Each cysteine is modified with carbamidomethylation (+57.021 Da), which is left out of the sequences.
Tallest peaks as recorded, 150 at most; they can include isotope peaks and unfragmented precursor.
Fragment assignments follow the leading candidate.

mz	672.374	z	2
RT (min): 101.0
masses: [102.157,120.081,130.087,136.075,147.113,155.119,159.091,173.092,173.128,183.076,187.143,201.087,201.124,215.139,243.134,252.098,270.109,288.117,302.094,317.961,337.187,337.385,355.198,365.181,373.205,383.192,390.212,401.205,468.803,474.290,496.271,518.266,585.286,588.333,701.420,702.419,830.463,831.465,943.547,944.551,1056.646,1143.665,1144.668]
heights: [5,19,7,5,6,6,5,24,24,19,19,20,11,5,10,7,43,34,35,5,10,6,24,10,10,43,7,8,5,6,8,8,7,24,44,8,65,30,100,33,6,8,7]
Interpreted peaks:
130.087,y1-NH3
147.113,y1
173.092,a2
173.128,int. SI-CO
183.076,b2-H2O
201.087,b2
201.124,int. SI
215.139,int. LE-CO
243.134,int. LE
270.109,b3-H2O
288.117,b3
383.192,b4-H2O
401.205,b4
474.290,y4
496.271,b5-H2O
588.333,y5
701.420,y6
702.419,y6 13C
830.463,y7
831.465,y7 13C
943.547,y8
944.551,y8 13C
1056.646,y9
1143.665,y10
1144.668,y10 13C
Candidates, best first:
1) EASILELNDLVK | very strong, 99%
Monoisotopic mass: 1342.7344 Da; Intensity explained: 75%; Stretches of unproven order: E1-A2, D9-V11

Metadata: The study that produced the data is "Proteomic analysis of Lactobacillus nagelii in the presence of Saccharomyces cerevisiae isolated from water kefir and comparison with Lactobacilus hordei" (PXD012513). Label-free proteomics of water kefir lactic acid bacteria (Lactobacillus nagelii and Lactobacillus hordei) grown alone or in co-culture with Saccharomyces cerevisiae, to predict metabolic exchange between bacteria and yeast. Cultures were grown in water kefir medium for 10 h in triplicate; this dataset holds a single-culture L. hordei run. The sample: organism: Liquorilactobacillus hordei; strain: TMW 1.1822; material: whole culture cells; treatment: none (single culture); time: 10 hour; medium: water kefir medium. Enzymatic digestion was performed using trypsin. Setup: Q Exactive HF, HCD.